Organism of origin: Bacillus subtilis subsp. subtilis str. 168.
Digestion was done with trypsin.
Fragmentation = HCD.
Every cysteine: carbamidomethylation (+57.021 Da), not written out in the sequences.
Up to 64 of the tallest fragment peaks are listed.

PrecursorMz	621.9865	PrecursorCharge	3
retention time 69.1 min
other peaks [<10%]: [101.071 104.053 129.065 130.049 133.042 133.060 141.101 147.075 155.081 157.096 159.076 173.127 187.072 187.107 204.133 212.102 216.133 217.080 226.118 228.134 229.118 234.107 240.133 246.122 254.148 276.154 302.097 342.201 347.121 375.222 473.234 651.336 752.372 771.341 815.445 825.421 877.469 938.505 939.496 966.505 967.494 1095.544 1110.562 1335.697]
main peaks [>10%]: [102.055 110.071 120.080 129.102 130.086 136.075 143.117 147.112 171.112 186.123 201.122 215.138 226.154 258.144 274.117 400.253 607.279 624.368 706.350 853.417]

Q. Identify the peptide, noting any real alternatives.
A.
1. GLM(ox)PNPKTGTVTFEVEK	very strong

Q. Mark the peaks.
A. 147.112 y1, 276.154 y2, 375.222 y3, 651.336 y5, 752.372 y6, 1110.562 y10, 171.112 b2, 129.102 y1-H2O, 130.086 y1-NH3, 258.144 y2-H2O, 254.148 b3-CH4SO, 1095.544 b11-NH3, 143.117 a2, 102.055 immonium E, 104.053 immonium M, 120.080 immonium F

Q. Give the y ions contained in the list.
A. y1, y2, y3, y5, y6 and y10.